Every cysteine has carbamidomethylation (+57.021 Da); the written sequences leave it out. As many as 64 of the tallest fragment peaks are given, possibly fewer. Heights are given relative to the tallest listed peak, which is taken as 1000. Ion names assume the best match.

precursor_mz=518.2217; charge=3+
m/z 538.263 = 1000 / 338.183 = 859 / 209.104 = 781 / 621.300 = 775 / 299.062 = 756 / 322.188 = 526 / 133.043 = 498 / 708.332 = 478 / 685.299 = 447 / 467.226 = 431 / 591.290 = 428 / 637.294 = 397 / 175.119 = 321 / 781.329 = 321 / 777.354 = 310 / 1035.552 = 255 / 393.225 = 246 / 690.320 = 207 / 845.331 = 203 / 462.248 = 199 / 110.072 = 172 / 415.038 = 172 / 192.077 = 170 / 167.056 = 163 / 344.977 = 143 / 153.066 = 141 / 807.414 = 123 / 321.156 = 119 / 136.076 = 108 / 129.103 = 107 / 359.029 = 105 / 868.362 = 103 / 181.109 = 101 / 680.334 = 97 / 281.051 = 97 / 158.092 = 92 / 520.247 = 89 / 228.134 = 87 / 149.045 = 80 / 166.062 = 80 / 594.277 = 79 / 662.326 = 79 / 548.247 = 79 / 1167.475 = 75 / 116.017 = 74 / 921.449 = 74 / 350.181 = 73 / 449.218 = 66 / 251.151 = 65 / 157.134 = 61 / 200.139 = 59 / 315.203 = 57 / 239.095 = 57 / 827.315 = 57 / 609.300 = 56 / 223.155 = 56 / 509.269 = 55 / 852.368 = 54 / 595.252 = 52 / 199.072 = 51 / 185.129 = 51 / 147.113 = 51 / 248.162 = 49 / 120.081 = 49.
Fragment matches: 110.07 immonium H, 133.04 immonium C(cam), 136.08 immonium Y, 157.13 int IA-28, 158.09 y1-17, 175.12 y1, 181.11 a2, 185.13 int IA, 209.10 b2, 223.16 int HI-28, 251.15 int HI, 321.16 y2-17, 322.19 b3, 338.18 y2, 393.23 b4, 449.22 y3-18, 467.23 y3, 520.25 y4-18, 538.26 y4, 609.30 a6, 621.30 y5-64, 637.29 b6, 680.33 a7, 685.30 y5, 690.32 b7-18, 708.33 b7, 781.33 y6-64, 827.32 y6-18, 845.33 y6, 852.37 y7-64, 868.36 b8, 1167.48 y10-64
Sequence: AHIAS[Formyl]EACM[Oxidation]AEYR (very low, 35%)

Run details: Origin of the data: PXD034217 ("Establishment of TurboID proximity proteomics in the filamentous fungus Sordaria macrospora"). Sample source (organism): Sordaria macrospora. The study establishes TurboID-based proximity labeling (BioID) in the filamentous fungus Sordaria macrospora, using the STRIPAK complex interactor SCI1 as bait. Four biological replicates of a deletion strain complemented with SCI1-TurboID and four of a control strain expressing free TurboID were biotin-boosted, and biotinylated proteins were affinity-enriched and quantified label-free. The proteins had been digested by trypsin. Run on Q Exactive HF. Multiply charged fragments may be listed at their singly charged m/z, since the data were charge-deconvoluted.